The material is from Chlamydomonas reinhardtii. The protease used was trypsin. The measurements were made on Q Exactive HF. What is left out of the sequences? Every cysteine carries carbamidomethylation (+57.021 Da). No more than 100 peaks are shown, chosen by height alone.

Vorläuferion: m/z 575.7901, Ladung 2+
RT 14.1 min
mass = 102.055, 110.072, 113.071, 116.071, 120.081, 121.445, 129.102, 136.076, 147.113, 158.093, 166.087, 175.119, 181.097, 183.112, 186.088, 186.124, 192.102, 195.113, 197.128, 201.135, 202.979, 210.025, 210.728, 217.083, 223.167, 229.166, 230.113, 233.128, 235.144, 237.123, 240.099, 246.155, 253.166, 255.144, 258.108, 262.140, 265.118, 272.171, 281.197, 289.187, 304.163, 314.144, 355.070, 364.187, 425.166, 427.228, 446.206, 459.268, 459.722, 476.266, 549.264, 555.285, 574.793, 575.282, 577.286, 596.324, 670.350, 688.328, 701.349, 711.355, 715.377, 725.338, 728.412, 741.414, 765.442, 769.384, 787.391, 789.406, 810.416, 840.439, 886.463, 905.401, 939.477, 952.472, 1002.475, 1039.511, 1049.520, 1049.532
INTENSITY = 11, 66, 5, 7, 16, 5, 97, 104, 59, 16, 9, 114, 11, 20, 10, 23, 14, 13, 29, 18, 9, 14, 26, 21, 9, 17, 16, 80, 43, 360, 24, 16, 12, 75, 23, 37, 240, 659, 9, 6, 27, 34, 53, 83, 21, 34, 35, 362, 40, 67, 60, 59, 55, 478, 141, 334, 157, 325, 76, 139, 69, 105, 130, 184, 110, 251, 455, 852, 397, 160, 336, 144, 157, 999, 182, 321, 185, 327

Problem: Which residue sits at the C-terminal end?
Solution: Arginine, symbol R.

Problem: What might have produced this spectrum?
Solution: {"TYVVTAEDPR": "high"}

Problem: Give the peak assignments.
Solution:
  102.055 immonium E
  136.076 immonium Y
  158.093 y1-NH3
  175.119 y1
  237.123 a2
  255.144 y2-NH3
  265.118 b2
  272.171 y2
  364.187 b3
  688.328 y6
  769.384 y7-H2O
  787.391 y7
  886.463 y8
  1049.532 y9